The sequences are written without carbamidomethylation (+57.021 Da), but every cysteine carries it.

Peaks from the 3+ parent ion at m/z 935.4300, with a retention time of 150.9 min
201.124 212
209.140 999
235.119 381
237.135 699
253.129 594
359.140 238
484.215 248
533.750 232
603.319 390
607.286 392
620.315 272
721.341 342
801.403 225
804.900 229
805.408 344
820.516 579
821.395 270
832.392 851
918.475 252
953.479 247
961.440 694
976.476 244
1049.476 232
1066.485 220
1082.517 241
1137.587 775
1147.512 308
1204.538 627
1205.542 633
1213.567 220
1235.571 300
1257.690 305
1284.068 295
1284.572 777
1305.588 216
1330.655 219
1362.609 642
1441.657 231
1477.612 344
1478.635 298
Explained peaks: [(603.319, "y(4)"), (832.392, "y(7) +GGD"), (961.440, "y(8) +E"), (1147.512, "y(9) +W"), (1204.538, "y(10) +G"), (1305.588, "y(11) +T"), (1362.609, "y(12) +G"), (1477.612, "y(13) +D"), (1284.068, "y(22) 2+"), (237.135, "b(2) +HV"), (484.215, "b(8) 2+"), (1066.485, "b(9) +V"), (533.750, "b(9) 2+"), (1213.567, "b(10) +F"), (607.286, "b(10) 2+"), (1441.657, "b(12) +LD"), (721.341, "b(12) 2+"), (1049.476, "b(9)-NH3"), (209.140, "a(2)"), (201.124, "int(VT)"), (1205.542, "y(10) isotope"), (1284.572, "y(22) 2+ isotope")]
Top hit: HVTENRDDVFLDGTGWEGGDEWIR selected as M+1 (prob. 0.90)
Modifications: none
Molecular formula: C122H175N35O42
Calculated mass: 2802.2634 Da
Matched intensity: 62%
Bonds covered: 12 of 23
From protein: Late secretory pathway protein AVL9 homolog (AVL9, Q8NBF6)
Organism: Homo sapiens
Precursor neutral mass: 2803.268 Da (M+1 peak)

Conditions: Source organism: Homo sapiens. Conditions of this sample: strain: OVISE; material: cultured cells; genotype: ARID1A mutant with tet-inducible wild-type ARID1A; treatment: doxycycline (ARID1A induction); dose: 1 µg/ml; time: 96 h; medium: RPMI 1640 with 10% fetal calf serum. The digesting enzyme was trypsin. Method used for fragmentation: HCD.